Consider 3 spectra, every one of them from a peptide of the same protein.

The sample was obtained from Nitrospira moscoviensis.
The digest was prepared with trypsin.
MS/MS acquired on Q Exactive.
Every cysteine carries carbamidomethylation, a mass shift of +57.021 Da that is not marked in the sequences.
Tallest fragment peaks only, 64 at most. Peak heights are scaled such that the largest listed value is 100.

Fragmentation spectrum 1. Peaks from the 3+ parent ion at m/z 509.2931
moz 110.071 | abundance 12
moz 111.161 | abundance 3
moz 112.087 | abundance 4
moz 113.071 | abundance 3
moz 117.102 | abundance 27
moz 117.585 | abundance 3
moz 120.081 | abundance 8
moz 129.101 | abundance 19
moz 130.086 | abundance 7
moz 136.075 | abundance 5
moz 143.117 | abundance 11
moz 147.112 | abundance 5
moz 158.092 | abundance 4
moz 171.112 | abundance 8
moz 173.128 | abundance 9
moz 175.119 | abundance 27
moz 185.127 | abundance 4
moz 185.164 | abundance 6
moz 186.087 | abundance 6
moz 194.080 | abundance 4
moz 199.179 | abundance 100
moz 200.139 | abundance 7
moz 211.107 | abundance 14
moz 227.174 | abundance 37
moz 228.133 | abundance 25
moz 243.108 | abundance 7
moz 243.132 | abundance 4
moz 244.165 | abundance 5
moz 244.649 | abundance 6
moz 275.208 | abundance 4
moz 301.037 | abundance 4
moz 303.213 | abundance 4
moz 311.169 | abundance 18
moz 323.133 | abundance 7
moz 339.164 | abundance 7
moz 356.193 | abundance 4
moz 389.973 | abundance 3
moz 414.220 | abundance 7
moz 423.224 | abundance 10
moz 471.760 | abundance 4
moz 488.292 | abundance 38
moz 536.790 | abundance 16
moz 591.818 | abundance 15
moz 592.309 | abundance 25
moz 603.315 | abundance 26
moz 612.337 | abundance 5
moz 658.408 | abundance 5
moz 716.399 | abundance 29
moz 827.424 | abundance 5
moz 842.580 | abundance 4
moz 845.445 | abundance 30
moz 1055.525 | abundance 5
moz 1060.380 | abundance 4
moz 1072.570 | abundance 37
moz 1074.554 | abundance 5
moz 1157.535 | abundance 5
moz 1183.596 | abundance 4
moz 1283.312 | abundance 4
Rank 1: LIVQGGIELDGQKR
Reliability: almost certain
Other possibilities: none
Peak annotations: 112.087 immonium R-NH3 | 143.117 int(GI-CO) | 158.092 y1-NH3 | 171.112 int(GI) | 175.119 y1 | 186.087 int(QG) | 199.179 a2 | 200.139 int(VQ-CO) | 227.174 b2 | 228.133 int(VQ) | 243.108 int(QGG) | 243.132 int(IE) | 244.649 y4(2+) | 303.213 y2 | 356.193 int(QGGI) | 414.220 y7-H2O(2+) | 423.224 y7(2+) | 488.292 y4 | 536.790 y10(2+) | 591.818 y11-H2O(2+) | 592.309 y11-NH3(2+) | 603.315 y5 | 716.399 y6 | 845.445 y7 | 1072.570 y10 | 1183.596 y11-NH3

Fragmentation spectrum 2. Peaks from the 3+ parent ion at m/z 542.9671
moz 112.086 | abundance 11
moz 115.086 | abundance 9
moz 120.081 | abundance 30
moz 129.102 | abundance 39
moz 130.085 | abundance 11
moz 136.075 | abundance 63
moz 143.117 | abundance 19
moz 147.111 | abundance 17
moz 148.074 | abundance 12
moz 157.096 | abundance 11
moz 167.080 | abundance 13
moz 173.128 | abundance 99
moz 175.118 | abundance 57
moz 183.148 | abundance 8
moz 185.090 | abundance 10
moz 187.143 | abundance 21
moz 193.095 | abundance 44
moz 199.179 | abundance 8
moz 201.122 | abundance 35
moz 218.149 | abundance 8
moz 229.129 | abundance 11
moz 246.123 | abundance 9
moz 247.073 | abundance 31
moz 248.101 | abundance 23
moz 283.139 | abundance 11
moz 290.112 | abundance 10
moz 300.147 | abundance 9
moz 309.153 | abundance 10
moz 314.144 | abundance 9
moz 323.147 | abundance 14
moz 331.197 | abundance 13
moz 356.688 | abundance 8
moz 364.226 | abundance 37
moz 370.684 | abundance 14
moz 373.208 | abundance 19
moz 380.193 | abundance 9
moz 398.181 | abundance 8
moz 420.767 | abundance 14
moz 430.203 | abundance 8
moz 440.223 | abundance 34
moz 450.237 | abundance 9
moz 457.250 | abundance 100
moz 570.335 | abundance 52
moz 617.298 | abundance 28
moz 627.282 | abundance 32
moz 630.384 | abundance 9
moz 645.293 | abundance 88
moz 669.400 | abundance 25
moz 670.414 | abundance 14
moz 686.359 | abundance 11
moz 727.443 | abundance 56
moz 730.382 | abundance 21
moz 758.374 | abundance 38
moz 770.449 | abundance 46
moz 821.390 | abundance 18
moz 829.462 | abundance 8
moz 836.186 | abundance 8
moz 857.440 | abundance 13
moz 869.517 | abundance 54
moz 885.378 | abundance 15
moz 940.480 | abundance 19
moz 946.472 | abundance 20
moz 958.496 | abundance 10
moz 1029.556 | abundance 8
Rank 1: RSDANTIVTVLPGQR
Reliability: almost certain
Other possibilities: none
Peak annotations: 112.086 immonium R-NH3 | 173.128 int(VT-CO) | 175.118 y1 | 201.122 int(VT) | 229.129 y4(2+) | 283.139 int(PGQ) | 314.144 b6-H2O(2+) | 323.147 b6(2+) | 370.684 b7-H2O(2+) | 430.203 b4 | 440.223 y4-NH3 | 457.250 y4 | 570.335 y5 | 617.298 a6 | 627.282 b6-H2O | 645.293 b6 | 669.400 y6 | 730.382 a7 | 758.374 b7 | 770.449 y7 | 857.440 b8 | 869.517 y8 | 940.480 b9-H2O | 958.496 b9

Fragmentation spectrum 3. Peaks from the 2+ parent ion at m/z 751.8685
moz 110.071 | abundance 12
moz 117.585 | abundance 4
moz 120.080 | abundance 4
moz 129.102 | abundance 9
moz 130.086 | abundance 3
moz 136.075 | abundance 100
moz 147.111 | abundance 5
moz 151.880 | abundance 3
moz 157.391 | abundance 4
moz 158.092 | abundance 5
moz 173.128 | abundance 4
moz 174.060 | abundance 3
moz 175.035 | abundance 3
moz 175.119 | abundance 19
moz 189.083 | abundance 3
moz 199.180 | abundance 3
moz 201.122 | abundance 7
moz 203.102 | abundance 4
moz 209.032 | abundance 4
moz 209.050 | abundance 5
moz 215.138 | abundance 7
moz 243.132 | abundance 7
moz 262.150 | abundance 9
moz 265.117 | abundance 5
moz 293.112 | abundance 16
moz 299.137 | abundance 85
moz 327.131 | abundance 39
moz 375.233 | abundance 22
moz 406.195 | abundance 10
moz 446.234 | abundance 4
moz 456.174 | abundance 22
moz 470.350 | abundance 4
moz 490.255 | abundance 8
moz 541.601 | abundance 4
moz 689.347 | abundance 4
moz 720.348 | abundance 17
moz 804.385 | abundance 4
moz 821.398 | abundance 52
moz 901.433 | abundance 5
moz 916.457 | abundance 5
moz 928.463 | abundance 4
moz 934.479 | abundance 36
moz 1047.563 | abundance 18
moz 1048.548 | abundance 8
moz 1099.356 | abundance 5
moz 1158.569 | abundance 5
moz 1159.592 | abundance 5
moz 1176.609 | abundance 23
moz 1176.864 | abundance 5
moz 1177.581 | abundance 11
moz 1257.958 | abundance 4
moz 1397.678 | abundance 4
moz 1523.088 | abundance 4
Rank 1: YYELLTTEDLSR
Reliability: almost certain
Other possibilities: none
Peak annotations: 136.075 immonium Y | 158.092 y1-NH3 | 173.128 int(LS-CO) | 175.119 y1 | 201.122 int(LS) | 203.102 int(TT) | 215.138 int(LT) | 243.132 int(EL) | 262.150 y2 | 265.117 int(YE-CO) | 293.112 int(YE) | 299.137 a2 | 327.131 b2 | 375.233 y3 | 406.195 int(YEL) | 456.174 b3 | 490.255 y4 | 720.348 y6 | 821.398 y7 | 934.479 y8 | 1047.563 y9 | 1176.609 y10

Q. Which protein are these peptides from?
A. Tyrosine--tRNA ligase (tyrS, A0A0K2GCB0).

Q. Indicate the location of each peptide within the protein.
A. YYELLTTEDLSR (263-274), LIVQGGIELDGQKR (359-372), RSDANTIVTVLPGQR (372-386).

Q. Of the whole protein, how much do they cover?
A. 10% of the protein: 40 of 403 residues.